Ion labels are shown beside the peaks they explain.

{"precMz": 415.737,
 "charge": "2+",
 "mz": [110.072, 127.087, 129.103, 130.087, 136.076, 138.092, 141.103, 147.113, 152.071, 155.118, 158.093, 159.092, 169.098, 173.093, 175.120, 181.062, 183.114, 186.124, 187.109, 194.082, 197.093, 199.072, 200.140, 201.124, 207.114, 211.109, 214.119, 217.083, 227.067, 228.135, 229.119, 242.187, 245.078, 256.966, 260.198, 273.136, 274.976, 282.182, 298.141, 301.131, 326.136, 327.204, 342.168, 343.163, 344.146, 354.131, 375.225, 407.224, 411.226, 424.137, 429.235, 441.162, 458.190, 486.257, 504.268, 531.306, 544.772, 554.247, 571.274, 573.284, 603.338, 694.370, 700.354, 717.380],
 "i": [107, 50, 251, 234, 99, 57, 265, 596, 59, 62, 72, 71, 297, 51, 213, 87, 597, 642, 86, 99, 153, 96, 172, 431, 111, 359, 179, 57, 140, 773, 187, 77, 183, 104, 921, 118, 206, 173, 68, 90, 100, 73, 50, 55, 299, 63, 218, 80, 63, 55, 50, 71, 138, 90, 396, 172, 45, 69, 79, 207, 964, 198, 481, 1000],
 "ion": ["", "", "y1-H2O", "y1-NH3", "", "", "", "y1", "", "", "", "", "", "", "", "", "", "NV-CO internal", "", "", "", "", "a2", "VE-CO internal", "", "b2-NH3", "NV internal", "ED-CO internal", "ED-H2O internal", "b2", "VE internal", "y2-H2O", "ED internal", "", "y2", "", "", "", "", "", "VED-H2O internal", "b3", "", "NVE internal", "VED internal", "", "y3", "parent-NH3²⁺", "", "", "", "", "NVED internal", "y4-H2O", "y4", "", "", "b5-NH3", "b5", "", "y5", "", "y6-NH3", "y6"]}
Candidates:
1. LNVEDIK [99%]
Elemental formula: C36H63N9O13; Share of listed intensity explained: 68%; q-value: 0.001

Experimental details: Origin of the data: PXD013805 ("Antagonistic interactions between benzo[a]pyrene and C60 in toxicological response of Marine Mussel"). The sample was taken from Mytilus galloprovincialis. Conditions of this sample: material: digestive gland. The proteins had been digested by trypsin. Instrument of acquisition: LTQ Orbitrap Velos.